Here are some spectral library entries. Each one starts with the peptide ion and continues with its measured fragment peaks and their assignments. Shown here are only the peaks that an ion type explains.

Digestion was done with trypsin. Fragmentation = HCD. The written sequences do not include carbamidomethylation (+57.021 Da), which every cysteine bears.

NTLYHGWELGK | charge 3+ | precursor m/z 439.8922
102.056 21 Imm-E
110.072 100 Imm-H
129.103 72 y1-H2O
130.087 44 y1-NH3
136.076 76 Imm-Y
147.113 66 y1
159.092 22 Imm-W
159.113 28 y3++
186.124 16 y2-H2O
187.108 16 y2-NH3
187.144 20 int(TL-CO)
188.103 15 a2
195.088 11 int(HG)
197.129 38 int(TL-H2O)
204.135 61 y2
215.139 25 int(TL)
216.097 9 b2
244.109 16 int(GW)
273.136 10 int(YH-CO)
301.130 32 int(YH)
317.219 33 y3
373.151 11 int(GWE)
413.714 47 y7++
428.251 10 y4-H2O
446.262 13 y4
495.246 28 y8++
510.208 11 int(HGWE)
689.363 39 y6
826.423 12 y7
How sure: 99%

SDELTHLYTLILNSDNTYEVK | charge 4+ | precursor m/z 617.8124
175.072 41 a2
187.145 20 int(LT-CO)
201.124 37 int(EV-CO)
202.083 17 int(NS)
203.067 61 b2
215.139 18 int(LT)
228.135 28 int(LN)
229.118 30 int(EV)
246.182 56 y2
265.119 18 int(YT)
293.113 18 int(YE)
332.108 23 b3
357.214 34 y3-H2O
375.225 28 y3
521.747 19 b9-H2O++
538.289 50 y4
578.291 20 b10-H2O++
639.340 41 y5
683.299 26 b6
736.350 18 y6-NH3
753.380 82 y6
796.384 62 b7
868.406 50 y7
955.435 81 y8
959.448 34 b8
1042.486 100 b9-H2O
1051.467 19 y9-H2O
1052.457 37 y9-NH3
1060.494 75 b9
1069.482 53 y9
1155.571 74 b10-H2O
1165.543 16 y10-NH3
1173.580 68 b10
1286.664 33 b11
How sure: 99%

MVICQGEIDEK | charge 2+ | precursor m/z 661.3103
101.072 15 Imm-Q
102.055 8 Imm-E
104.053 26 Imm-M
129.103 31 y1-H2O
130.086 15 y1-NH3
133.043 23 Imm-C(cam)
147.113 29 y1
203.121 100 a2
231.116 66 b2
258.146 14 y2-H2O
276.156 18 y2
344.199 8 b3
391.184 14 y3
475.163 8 int(CQGE)
504.269 12 y4
690.330 29 y6
801.365 14 y7-NH3
818.390 15 y7
978.426 35 y8
1091.508 26 y9
How sure: 99%

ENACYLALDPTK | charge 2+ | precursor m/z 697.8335
102.056 22 a1
129.103 31 y1-H2O
130.087 11 y1-NH3
133.043 21 Imm-C(cam)
136.076 36 Imm-Y
147.113 43 y1
171.113 7 int(PT-CO)
199.108 10 int(PT)
216.098 14 a2
226.082 35 b2-H2O
232.075 10 int(AC)
244.093 22 b2
248.161 13 y2
249.161 7 int(YL-CO)
277.156 10 int(YL)
296.105 9 int(CY-CO)
297.120 36 b3-H2O
315.130 15 b3
324.101 9 int(CY)
327.202 10 y3-H2O
345.213 100 y3
348.191 23 int(YLA)
457.150 14 b4-H2O
460.242 23 y4
573.325 15 y5
644.365 32 y6
757.445 33 y7
920.505 25 y8
1080.541 15 y9
How sure: 99%